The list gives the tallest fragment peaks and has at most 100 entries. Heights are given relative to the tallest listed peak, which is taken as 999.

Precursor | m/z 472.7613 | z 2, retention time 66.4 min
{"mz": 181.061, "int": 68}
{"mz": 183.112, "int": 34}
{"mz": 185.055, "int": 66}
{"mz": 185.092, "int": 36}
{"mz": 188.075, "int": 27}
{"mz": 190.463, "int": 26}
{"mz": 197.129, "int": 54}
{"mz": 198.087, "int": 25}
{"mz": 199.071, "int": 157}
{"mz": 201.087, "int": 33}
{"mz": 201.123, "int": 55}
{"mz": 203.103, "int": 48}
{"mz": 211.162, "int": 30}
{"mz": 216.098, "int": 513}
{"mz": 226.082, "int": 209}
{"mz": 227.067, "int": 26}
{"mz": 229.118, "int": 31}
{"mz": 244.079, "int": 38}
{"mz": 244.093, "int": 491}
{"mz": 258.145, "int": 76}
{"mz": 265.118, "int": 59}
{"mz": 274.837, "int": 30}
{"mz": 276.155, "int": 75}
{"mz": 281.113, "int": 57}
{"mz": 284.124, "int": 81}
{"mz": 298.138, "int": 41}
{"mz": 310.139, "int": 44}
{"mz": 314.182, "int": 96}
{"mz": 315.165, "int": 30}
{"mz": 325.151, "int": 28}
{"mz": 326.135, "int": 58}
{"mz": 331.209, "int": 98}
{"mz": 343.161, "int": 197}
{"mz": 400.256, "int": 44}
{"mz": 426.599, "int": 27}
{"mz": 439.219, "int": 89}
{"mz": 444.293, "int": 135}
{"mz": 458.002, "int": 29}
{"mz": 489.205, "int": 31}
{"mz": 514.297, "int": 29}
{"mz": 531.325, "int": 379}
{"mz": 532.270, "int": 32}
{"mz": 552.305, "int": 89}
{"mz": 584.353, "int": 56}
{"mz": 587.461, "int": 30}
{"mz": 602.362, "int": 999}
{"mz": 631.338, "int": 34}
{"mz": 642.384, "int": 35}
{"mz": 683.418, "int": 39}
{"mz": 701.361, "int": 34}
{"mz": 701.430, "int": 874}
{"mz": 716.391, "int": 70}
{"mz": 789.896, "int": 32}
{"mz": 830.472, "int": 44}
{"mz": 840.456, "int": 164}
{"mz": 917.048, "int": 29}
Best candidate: NEVASLGVR - secure
Chemical formula: C39H69N13O14
Monoisotopic mass: 943.5087 Da
Precursor error: -0.7 ppm
Intensity explained: 72%
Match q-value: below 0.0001
Protein match: Oxidoreductase, short-chain dehydrogenase/reductase family (CT1308, Q8KCV2)
Taxon: Chlorobaculum tepidum
Neutral mass: 943.508 Da
Order not fixed by the main ion series: G7-R9
Interpreted peaks:
602.362 → y6
701.430 → y7
216.098 → a2
244.093 → b2
531.325 → y5
226.082 → b2-18
343.161 → b3
444.293 → y4
331.209 → y3
314.182 → y3-17
258.145 → internal VAS
326.135 → b3-17
584.353 → y6-18
201.123 → internal SL
830.472 → y8
683.418 → y7-18
183.112 → internal SL-18
229.118 → internal EV
315.165 → a3
514.297 → y5-17
325.151 → b3-18
227.067 → b2-17

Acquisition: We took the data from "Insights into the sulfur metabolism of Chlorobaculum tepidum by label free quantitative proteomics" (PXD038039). Taxon: Chlorobaculum tepidum TLS. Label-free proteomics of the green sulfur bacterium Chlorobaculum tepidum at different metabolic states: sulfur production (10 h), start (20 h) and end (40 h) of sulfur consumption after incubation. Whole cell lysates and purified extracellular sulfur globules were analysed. Experimental condition: material: whole cell lysate; time: 20 hours post incubation. The sample was digested using trypsin. The method of fragmentation was HCD.